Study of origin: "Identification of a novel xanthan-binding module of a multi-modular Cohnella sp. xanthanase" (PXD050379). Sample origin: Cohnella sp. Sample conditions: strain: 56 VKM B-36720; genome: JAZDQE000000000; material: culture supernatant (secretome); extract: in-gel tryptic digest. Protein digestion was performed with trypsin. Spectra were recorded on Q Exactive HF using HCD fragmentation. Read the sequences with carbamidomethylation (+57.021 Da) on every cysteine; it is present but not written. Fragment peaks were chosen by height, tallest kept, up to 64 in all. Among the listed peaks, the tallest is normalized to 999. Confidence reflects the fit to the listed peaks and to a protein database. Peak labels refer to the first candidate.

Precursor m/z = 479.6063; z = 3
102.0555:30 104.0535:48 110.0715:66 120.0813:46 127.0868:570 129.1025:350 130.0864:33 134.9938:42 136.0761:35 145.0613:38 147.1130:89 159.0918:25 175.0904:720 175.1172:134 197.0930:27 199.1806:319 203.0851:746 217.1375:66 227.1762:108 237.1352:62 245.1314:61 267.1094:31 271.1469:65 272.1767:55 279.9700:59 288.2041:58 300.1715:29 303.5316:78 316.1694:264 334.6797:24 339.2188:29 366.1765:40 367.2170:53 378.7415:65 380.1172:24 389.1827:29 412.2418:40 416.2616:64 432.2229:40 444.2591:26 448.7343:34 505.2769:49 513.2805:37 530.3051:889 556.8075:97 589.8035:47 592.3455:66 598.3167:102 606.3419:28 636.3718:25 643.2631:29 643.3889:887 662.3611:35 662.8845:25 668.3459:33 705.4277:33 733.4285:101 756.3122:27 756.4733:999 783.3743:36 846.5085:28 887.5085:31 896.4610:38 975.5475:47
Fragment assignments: [(102.0555, "imm E"), (110.0715, "imm H"), (159.0918, "imm W"), (175.1172, "y_1"), (334.6797, "y_6^2+"), (432.2229, "y_4"), (448.7343, "y_8^2+"), (505.2769, "y_9^2+"), (513.2805, "y_5-18"), (589.8035, "y_10-17^2+"), (598.3167, "y_10^2+"), (662.3611, "y_11^2+"), (668.3459, "y_6"), (783.3743, "y_7"), (896.4610, "y_8")]
Interpretation: IKWILDHVEGAR
Probability correct: 0.90
Explained intensity: 9%
Order not fixed by the main ion series: H7-V8, E9-A11
Probable second peptide in the scan: IIVHELPYQVVK, charge 3, m/z 479.96; its peaks: y_1 147.1130, b_2 227.1762, b_5 592.3455, y_5 636.3718, b_6 705.4277, y_6 733.4285, y_7 846.5085, y_8 975.5475